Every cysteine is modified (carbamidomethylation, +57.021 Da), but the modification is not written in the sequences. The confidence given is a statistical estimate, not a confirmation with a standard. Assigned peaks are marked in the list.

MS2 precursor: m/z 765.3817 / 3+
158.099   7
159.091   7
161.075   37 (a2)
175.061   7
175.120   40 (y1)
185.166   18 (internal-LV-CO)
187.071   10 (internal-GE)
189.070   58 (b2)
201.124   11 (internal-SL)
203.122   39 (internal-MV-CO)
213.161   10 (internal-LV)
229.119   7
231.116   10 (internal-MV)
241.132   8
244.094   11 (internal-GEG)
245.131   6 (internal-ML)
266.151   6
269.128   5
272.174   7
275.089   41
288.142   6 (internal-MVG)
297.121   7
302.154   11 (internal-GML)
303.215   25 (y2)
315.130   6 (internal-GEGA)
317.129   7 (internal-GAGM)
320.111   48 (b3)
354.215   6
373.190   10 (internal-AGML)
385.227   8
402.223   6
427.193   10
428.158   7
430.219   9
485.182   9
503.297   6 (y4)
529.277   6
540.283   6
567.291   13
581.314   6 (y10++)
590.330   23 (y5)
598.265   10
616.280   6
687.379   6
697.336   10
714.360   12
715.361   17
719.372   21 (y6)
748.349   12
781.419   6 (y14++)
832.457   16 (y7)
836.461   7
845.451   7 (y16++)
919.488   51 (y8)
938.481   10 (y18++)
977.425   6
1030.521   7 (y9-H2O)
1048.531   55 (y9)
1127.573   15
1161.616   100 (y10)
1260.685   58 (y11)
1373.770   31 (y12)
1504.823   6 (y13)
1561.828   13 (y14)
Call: GMMVGEGAGMLVLESLESAEKR
Estimated probability: 99%
Modifications: none | Theoretical neutral mass: 2293.1116 Da | Error: +5.1 ppm | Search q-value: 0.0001 | Organism: Kuenenia stuttgartiensis | Order taken from the database: G1-M2, G5-E6, G7-A8, A19-E20

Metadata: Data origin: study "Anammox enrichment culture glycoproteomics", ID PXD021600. The study's record names Candidatus Kuenenia stuttgartensis and Candidatus Brocadia sapporoensis. Experimental condition: material: enrichment culture biomass. The digest was prepared with trypsin. Fragmentation: HCD; instrument: Q Exactive.